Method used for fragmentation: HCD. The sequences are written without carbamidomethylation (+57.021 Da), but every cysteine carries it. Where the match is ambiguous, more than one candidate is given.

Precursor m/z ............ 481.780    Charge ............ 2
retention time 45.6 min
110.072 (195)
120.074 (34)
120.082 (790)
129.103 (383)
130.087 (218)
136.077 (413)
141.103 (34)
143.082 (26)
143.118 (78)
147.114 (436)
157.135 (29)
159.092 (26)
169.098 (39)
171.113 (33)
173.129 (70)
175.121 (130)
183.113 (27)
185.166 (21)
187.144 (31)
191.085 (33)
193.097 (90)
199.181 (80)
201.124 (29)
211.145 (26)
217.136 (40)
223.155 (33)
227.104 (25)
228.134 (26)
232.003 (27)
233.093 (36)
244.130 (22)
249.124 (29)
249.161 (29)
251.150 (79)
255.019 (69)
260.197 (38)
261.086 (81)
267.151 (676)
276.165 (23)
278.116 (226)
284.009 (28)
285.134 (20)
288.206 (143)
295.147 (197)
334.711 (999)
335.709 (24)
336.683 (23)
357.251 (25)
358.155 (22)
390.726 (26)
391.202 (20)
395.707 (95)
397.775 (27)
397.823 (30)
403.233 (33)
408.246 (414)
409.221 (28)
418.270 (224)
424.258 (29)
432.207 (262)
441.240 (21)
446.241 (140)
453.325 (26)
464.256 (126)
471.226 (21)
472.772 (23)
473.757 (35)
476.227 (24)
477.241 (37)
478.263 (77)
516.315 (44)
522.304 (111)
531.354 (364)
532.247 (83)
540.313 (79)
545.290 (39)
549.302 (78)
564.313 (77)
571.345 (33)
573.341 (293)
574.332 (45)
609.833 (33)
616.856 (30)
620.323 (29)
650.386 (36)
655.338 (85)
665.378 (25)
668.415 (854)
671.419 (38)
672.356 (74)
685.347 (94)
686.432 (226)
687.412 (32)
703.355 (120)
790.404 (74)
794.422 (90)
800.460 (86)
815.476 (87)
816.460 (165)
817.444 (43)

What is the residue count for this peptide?
Peptide length = 8 residues.

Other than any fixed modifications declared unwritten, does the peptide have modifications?
Modifications to report: none.

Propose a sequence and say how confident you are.
1. FFHLSALK: near certain, 99%

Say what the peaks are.
334.711: y6^2, 668.415: y6, 120.082: imm. F, 267.151: a2, 147.114: y1, 408.246: y7^2, 129.103: y1-18, 531.354: y5, 432.207: b3, 418.270: y4, 130.087: y1-17, 295.147: b2, 110.072: imm. H, 703.355: b6, 685.347: b6-18, 815.476: y7, 251.150: internal HL, 545.290: b4, 260.197: y2, 223.155: internal HL-28, 201.124: y4-17^2, 409.221: internal HLSA, 472.772: p-18^2

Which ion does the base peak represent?
What appears at m/z 334.711 is y6^2, namely the last 6 residues (HLSALK), charge 2+.

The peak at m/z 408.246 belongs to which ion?
m/z 408.246 is y7^2: the last 7 residues (FHLSALK), charge 2+.

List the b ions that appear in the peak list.
b2, b3, b4 and b6.